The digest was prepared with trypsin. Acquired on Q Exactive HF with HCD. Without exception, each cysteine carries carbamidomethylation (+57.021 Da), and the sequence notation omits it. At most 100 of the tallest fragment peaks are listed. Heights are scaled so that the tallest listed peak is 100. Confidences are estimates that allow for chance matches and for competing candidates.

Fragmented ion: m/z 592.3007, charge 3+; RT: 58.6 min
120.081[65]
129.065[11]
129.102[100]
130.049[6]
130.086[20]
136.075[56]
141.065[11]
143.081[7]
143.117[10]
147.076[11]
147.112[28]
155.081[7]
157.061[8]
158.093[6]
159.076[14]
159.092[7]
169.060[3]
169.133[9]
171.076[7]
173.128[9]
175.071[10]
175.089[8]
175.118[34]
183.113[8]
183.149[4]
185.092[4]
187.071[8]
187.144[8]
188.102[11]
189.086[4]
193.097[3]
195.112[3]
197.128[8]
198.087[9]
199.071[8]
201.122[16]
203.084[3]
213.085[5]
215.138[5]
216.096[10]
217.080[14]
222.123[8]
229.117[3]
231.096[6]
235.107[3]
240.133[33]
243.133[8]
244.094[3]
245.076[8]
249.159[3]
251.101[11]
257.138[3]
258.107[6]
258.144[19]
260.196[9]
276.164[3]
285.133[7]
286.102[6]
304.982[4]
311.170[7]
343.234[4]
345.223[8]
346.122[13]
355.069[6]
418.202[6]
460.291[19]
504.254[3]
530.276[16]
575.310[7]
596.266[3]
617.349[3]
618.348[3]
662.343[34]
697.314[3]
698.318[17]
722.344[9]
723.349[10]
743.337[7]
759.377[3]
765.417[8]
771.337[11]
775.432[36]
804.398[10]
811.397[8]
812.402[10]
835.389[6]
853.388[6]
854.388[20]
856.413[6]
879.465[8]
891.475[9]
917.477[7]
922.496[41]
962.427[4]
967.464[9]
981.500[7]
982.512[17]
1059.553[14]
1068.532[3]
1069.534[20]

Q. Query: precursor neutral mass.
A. That works out to 1773.880 Da: (m/z − 1.00728) × 3.

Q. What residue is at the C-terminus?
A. Arginine, R.

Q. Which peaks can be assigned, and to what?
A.
* 175.118 = y(1)
* 460.291 = y(4)
* 575.310 = y(5)
* 662.343 = y(6)
* 775.432 = y(7)
* 922.496 = y(8)
* 1059.553 = y(9)
* 530.276 = y(9)^2
* 759.377 = y(13)^2
* 258.144 = b(2)
* 158.093 = y(1)-NH3
* 240.133 = b(2)-H2O
* 835.389 = b(7)-H2O
* 418.202 = b(7)-H2O^2
* 346.122 = internal-TDE
* 120.081 = F immonium

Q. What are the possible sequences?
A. EKTDEIHFLSDTLAR, 99%

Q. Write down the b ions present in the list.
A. b2.

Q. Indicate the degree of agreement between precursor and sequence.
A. The calculated m/z comes out at 592.3039, for an error of -5.3 ppm.